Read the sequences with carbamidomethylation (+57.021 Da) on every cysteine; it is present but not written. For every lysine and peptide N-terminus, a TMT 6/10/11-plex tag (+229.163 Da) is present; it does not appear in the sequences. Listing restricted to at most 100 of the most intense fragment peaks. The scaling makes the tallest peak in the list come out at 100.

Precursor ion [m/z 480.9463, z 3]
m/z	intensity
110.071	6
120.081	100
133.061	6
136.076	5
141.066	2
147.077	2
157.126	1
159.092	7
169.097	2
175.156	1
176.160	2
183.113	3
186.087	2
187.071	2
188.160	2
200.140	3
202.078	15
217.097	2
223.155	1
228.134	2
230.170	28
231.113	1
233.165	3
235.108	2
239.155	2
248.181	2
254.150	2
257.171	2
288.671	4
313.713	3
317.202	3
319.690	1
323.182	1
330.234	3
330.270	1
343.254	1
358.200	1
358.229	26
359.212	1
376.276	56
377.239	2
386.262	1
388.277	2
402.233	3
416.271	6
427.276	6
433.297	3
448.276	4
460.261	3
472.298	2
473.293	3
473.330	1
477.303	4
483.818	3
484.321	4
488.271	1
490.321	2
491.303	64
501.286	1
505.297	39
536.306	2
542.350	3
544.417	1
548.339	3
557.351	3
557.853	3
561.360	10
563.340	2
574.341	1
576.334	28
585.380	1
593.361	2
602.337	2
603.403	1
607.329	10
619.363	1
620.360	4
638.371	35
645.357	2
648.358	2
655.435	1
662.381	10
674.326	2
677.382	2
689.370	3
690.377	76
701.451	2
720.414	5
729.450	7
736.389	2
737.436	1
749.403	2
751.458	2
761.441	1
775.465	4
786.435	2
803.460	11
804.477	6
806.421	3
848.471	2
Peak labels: 120.081 = immonium F | 690.377 = b4 | 491.303 = y2 | 376.276 = y1 | 505.297 = b2 | 638.371 = y3 | 576.334 = b3 | 230.170 = cleaved tag | 358.229 = b1 | 803.460 = b5 | 662.381 = a4 | 775.465 = a5 | 477.303 = a2 | 620.360 = y3-H2O | 330.234 = a1 | 548.339 = a3 | 473.293 = y2-H2O | 200.140 = internal NL-CO | 460.261 = y6-NH3(2+) | 186.087 = internal AN | 751.458 = y4 | 848.471 = y5-NH3 | 786.435 = b5-NH3 | 228.134 = internal NL | 488.271 = b2-NH3 | 319.690 = y3(2+)
Proposed peptide: QFANLFDK 0.99
PTMs: only the fixed ones
Formula: C62[13C]8H107N13[15N]2O17
Error: -0.5 ppm
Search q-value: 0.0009
Precursor neutral mass: 1439.817 Da
Order not fixed by the main ion series: none

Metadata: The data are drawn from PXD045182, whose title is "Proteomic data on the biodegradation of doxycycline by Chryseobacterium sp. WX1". The specimen is from Chryseobacterium sp. P567. A doxycycline-degrading bacterium, Chryseobacterium sp. WX1, was studied to understand the molecular basis of doxycycline degradation. Cells were grown in triplicate in degradation medium with or without doxycycline (50 mg/L) for 24 h, and proteomes were compared by TMT-labelled quantitative proteomics, with the pooled TMT sample fractionated into 14 runs. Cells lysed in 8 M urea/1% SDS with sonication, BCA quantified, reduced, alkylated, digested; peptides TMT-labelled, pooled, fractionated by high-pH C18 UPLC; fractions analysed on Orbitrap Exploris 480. Recorded for this sample: strain: WX1; material: cells; time: 24 h; medium: doxycycline degradation medium. Proteins were subjected to digestion with trypsin. Fragmentation was carried out by HCD, with Orbitrap Exploris 480 as the instrument.